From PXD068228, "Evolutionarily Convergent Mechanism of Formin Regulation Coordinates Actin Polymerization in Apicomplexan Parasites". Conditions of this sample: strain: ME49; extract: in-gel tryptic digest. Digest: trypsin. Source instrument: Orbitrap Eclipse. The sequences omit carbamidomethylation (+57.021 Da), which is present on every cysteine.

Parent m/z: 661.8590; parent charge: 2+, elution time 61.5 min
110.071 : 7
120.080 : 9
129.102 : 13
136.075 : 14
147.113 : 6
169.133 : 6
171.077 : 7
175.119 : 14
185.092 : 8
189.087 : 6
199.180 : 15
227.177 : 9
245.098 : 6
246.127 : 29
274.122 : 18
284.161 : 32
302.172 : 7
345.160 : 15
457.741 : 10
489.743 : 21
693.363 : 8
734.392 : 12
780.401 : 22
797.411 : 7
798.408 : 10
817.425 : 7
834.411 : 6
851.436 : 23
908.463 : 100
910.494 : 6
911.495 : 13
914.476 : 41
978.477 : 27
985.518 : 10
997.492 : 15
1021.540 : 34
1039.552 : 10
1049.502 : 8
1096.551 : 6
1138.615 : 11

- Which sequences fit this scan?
  STLLGASNASFVR
How sure: confident, 99%
Could also be: none found

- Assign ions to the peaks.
  y1 +R = 175.119, y6 = 693.363, y7 +S = 780.401, y8 +A = 851.436, y9 +G = 908.463, y10 +L = 1021.540, b2 +ST = 189.087, b3 +L = 302.172, y8-NH3 = 834.411, b2-H2O = 171.077, b3-H2O = 284.161, b9-H2O = 797.411, b9-NH3 = 798.408, int(LL-CO) = 199.180, int(LL) = 227.177, imm. F = 120.080